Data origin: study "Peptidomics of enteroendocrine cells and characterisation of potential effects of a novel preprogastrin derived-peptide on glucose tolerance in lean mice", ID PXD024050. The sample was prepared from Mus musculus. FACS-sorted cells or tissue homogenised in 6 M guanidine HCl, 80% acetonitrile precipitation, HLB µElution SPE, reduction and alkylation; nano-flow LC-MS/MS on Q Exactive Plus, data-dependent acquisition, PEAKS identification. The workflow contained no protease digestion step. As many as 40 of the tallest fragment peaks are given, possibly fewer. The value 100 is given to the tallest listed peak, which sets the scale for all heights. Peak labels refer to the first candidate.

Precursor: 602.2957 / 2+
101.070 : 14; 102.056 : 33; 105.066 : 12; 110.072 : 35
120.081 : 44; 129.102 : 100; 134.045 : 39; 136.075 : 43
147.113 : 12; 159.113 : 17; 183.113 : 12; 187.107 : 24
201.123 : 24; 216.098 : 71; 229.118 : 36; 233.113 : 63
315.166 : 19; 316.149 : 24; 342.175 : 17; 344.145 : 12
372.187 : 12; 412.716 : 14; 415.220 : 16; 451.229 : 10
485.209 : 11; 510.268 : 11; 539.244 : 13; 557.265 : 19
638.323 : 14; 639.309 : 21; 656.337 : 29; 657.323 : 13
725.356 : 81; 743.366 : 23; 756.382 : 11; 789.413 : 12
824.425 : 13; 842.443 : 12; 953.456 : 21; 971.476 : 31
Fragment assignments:
134.045	y1 +D
233.113	y2 +V
216.098	b2 +SQ
315.166	b3 +V
372.187	b4 +G
557.265	b6 +GQ
656.337	b7 +V
743.366	b8 +S
842.443	b9 +V
971.476	b10 +E
344.145	y3-18
638.323	b7-18
639.309	b7-17
725.356	b8-18
824.425	b9-18
159.113	internal VS-28
187.107	internal VS
201.123	internal VE-28
229.118	internal VE
316.149	internal SVE
342.175	internal QVGG
415.220	internal VSVE
101.070	imm. Q
102.056	imm. E
Proposed peptide: SQVGGQVSVEVD, 99%
Modifications: none; Precursor error: -0.9 ppm; Matched intensity: 64%; Cleavages seen: 9 of 11; Measured neutral mass: 1202.577 Da